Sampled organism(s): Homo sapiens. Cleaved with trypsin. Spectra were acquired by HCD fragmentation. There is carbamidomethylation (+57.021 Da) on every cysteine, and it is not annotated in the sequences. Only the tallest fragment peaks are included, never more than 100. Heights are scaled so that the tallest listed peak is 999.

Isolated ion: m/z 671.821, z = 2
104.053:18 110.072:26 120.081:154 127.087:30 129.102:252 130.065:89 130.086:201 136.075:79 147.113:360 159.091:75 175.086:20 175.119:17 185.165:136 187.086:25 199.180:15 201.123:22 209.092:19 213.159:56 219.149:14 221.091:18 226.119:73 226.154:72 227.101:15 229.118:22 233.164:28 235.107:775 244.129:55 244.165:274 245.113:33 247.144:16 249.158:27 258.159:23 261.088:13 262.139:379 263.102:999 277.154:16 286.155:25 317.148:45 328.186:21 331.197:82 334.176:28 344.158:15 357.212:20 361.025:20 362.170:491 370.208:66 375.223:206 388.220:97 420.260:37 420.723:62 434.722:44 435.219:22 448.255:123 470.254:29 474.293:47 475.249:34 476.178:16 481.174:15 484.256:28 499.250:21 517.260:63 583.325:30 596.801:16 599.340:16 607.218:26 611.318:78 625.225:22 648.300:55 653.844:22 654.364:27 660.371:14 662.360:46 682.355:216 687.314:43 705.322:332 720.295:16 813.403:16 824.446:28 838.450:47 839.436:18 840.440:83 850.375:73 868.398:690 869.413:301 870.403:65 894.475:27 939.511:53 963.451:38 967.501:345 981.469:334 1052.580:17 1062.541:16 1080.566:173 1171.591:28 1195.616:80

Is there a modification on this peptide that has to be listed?
Negative.

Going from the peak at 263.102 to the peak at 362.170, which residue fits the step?
Measured gap 99.068 versus residue mass 99.068: a match to valine (V).

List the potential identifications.
DFVIYGMEGSPK (near certain, 99%)

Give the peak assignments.
147.113 -> y1, 244.165 -> y2, 331.197 -> y3, 388.220 -> y4, 517.260 -> y5, 648.300 -> y6, 705.322 -> y7, 981.469 -> y9, 263.102 -> b2, 362.170 -> b3, 475.249 -> b4, 129.102 -> y1-H2O, 130.086 -> y1-NH3, 226.154 -> y2-H2O, 370.208 -> y4-H2O, 499.250 -> y5-H2O, 687.314 -> y7-H2O, 850.375 -> y8-H2O, 963.451 -> y9-H2O, 344.158 -> b3-H2O, 235.107 -> a2, 334.176 -> a3, 185.165 -> int(VI-CO), 213.159 -> int(VI), 219.149 -> int(FV-CO), 221.091 -> int(YG), 247.144 -> int(FV), 249.158 -> int(IY-CO), 261.088 -> int(ME), 277.154 -> int(IY), 481.174 -> int(YGME), 104.053 -> imm. M, 120.081 -> imm. F, 136.075 -> imm. Y

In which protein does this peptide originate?
SUN domain-containing protein 5 (SUN5, Q8TC36), residues 295 to 306.